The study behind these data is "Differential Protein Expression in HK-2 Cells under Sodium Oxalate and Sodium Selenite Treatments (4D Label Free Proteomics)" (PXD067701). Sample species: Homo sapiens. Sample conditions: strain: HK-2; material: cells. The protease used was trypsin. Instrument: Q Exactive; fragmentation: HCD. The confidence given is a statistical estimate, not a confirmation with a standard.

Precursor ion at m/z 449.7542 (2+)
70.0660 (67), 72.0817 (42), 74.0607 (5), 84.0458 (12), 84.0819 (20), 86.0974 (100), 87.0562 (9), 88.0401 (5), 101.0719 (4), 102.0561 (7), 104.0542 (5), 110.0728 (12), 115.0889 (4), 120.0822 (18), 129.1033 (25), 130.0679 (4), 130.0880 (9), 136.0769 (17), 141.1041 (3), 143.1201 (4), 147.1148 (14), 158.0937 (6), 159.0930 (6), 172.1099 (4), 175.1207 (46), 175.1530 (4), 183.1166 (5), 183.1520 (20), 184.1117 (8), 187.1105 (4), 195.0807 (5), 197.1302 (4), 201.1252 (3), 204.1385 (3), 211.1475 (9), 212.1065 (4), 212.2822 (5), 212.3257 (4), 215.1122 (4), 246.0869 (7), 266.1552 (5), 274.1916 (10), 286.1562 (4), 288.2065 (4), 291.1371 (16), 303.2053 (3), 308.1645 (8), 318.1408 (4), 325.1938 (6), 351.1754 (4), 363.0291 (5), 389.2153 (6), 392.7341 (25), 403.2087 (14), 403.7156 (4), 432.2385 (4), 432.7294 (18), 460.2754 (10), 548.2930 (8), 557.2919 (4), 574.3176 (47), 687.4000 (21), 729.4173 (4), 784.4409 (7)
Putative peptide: NPINWVR (confidence 99%)
Modified residues: none | Precursor error: +13.1 ppm | Matched intensity: 59% | Bonds covered: 6 of 6 | From protein: m-AAA protease-interacting protein 1, mitochondrial (MAIP1, Q8WWC4) | Location: 117-123 | Specificity: one end was not made by the enzyme | Order taken from the database: none
Fragment annotation:
| m/z | ion |
|---|---|
| 175.1207 | y1 |
| 274.1916 | y2 |
| 460.2754 | y3 |
| 574.3176 | y4 |
| 687.4000 | y5 |
| 784.4409 | y6 |
| 392.7341 | y6++ |
| 212.1065 | b2 |
| 325.1938 | b3 |
| 158.0937 | y1-NH3 |
| 557.2919 | y4-NH3 |
| 195.0807 | b2-NH3 |
| 308.1645 | b3-NH3 |
| 87.0562 | a1 |
| 184.1117 | a2 |
| 183.1520 | internal PI-CO |
| 211.1475 | internal PI |
| 70.0660 | imm P |
| 72.0817 | imm V |
| 86.0974 | imm L/I |
| 159.0930 | imm W |